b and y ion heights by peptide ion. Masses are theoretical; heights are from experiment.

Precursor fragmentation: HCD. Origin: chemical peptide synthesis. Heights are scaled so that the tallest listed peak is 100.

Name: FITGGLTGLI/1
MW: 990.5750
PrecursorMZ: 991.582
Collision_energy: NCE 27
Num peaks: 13
245.186 6 y2+
261.160 18 b2+
362.207 15 b3+
403.255 18 y4+
419.229 19 b4+
476.250 81 b5+
516.339 13 y5+
589.334 66 b6+
630.382 13 y7+
690.382 47 b7+
731.430 30 y8+
747.404 100 b8+
860.488 81 b9+

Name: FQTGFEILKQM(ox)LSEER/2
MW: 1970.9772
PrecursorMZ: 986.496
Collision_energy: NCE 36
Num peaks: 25
175.119 52 y1+
276.134 100 b2+
304.162 51 y2+
377.182 23 b3+
433.204 15 y3+
434.203 12 b4+
518.758 8 y8++
520.236 28 y4+
575.300 5 y9++
581.272 3 b5+
633.320 31 y5+
696.364 2 y11++
710.314 12 b6+
770.397 2 b13++
780.356 17 y6+
798.409 9 y13++
823.398 8 b7+
848.932 3 y14++
908.414 33 y7+
936.483 5 b8+
1036.509 39 y8+
1149.593 31 y9+
1262.677 14 y10+
1391.720 5 y11+
1595.810 5 y13+

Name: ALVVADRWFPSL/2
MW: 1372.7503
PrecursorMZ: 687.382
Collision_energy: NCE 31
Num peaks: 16
132.102 2 y1+
185.128 48 b2+
219.134 11 y2+
284.197 34 b3+
316.187 100 y3+
383.265 5 b4+
463.255 7 y4+
725.430 6 b7+
805.436 3 y6+
911.510 10 b8+
920.462 9 y7+
991.500 26 y8+
1058.578 54 b9+
1090.568 28 y9+
1189.636 11 y10+
1242.663 1 b11+

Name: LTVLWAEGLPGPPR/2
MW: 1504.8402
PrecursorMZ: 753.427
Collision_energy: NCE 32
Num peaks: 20
175.119 4 y1+
215.139 14 b2+
272.172 6 y2+
314.207 23 b3+
369.224 6 y3+
426.246 6 y4+
427.292 11 b4+
523.299 100 y5+
613.371 6 b5+
636.383 9 y6+
684.408 6 b6+
693.404 50 y7+
813.451 2 b7+
822.447 48 y8+
870.472 2 b8+
893.484 100 y9+
983.556 1 b9+
1079.563 94 y10+
1192.647 30 y11+
1291.716 8 y12+

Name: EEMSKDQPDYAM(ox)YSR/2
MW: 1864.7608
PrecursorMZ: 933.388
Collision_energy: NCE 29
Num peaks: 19
175.119 3 y1+
259.092 22 b2+
390.133 7 b3+
425.214 16 y3+
477.165 7 b4+
572.250 5 y4+
643.287 9 y5+
695.309 33 y11++
720.287 36 b6+
738.825 36 y12++
804.345 33 y13++
806.350 33 y6+
848.345 43 b7+
868.866 16 y14++
1018.430 100 y8+
1060.425 7 b9+
1146.488 40 y9+
1261.515 48 y10+
1389.610 7 y11+

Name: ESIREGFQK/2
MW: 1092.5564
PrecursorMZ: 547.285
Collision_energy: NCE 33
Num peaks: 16
147.113 55 y1+
217.082 7 b2+
240.134 17 y4++
275.171 10 y2+
422.240 3 y3+
439.248 6 y7++
479.261 9 y4+
482.764 20 y8++
486.267 11 b4+
608.304 6 y5+
615.310 8 b5+
672.331 22 b6+
764.405 8 y6+
819.400 100 b7+
877.489 9 y7+
947.458 75 b8+

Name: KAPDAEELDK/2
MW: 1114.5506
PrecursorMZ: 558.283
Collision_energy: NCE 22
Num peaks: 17
147.113 7 y1+
200.139 40 b2+
262.140 4 y2+
375.224 3 y3+
412.219 7 b4+
458.717 52 y8++
494.235 15 y9++
504.266 3 y4+
612.299 2 b6+
633.309 2 y5+
704.346 9 y6+
741.341 4 b7+
819.373 3 y7+
854.425 3 b8+
916.426 100 y8+
969.452 8 b9+
987.463 36 y9+

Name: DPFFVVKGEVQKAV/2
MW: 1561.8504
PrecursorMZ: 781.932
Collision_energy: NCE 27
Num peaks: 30
189.123 4 y2+
213.087 14 b2+
317.218 29 y3+
360.155 46 b3+
445.277 8 y4+
507.224 38 b4+
510.263 1 b9++
528.824 1 y10++
544.345 5 y5+
559.798 2 b10++
602.358 12 y11++
606.292 44 b5+
623.827 5 b11++
673.388 1 y6+
675.893 12 y12++
687.874 17 b12++
705.361 27 b6+
723.393 74 b13++
724.419 100 y13++
730.409 20 y7+
833.456 4 b7+
858.504 19 y8+
890.477 2 b8+
957.573 23 y9+
1019.520 8 b9+
1056.641 18 y10+
1118.588 13 b10+
1203.710 12 y11+
1246.647 17 b11+
1350.778 3 y12+

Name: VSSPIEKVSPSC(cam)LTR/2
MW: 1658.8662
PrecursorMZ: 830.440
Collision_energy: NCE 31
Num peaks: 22
175.119 7 y1+
274.140 1 b3+
276.167 2 y2+
371.193 6 b4+
484.277 5 b5+
524.284 9 y9++
556.303 11 b11++
588.806 8 y10++
613.319 7 b6+
645.348 2 y11++
693.874 74 y12++
733.366 42 y6+
737.390 31 y13++
780.906 16 y14++
820.398 100 y7+
840.483 19 b8+
919.467 81 y8+
927.515 8 b9+
1047.562 46 y9+
1176.604 37 y10+
1289.688 8 y11+
1386.741 9 y12+

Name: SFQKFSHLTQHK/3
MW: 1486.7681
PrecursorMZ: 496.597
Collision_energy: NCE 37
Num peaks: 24
147.113 63 y1+
235.108 58 b2+
284.172 96 y2+
363.166 11 b3+
382.214 17 y6++
412.230 19 y3+
425.730 19 y7++
431.714 11 b7++
488.256 4 b8++
491.261 9 b4+
499.264 27 y8++
513.278 100 y4+
538.780 3 b9++
563.312 38 y9++
626.362 79 y5+
638.330 11 b5+
725.362 18 b6+
763.421 28 y6+
850.453 44 y7+
862.421 13 b7+
975.505 5 b8+
997.521 46 y8+
1125.616 7 y9+
1204.611 3 b10+

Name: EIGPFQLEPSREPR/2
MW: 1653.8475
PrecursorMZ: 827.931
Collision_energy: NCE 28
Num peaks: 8
175.119 11 y1+
272.172 100 y2+
678.357 11 y11++
706.868 16 y12++
741.400 21 y6+
763.410 42 y13++
1355.707 16 y11+
1383.690 58 b12+

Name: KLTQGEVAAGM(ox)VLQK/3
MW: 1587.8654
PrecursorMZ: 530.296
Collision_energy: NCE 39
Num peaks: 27
147.113 28 y1+
236.150 2 b4++
242.186 13 b2+
264.661 3 b5++
275.171 39 y2+
317.683 2 y5++
329.182 8 b6++
343.234 11 b3+
346.194 2 y6++
381.713 4 y7++
388.255 43 y3+
417.231 7 y8++
471.293 10 b4+
487.324 27 y4+
528.314 19 b5+
634.359 9 y5+
657.357 100 b6+
674.350 3 y13++
691.381 57 y6+
756.425 53 b7+
762.418 45 y7+
827.462 22 b8+
833.455 23 y8+
932.523 2 y9+
955.521 7 b10+
1102.556 3 b11+
1201.625 1 b12+

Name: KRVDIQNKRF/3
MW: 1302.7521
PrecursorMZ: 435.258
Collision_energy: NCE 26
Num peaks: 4
403.238 100 y6++
499.299 75 b4+
564.325 50 y4+
692.384 12 y5+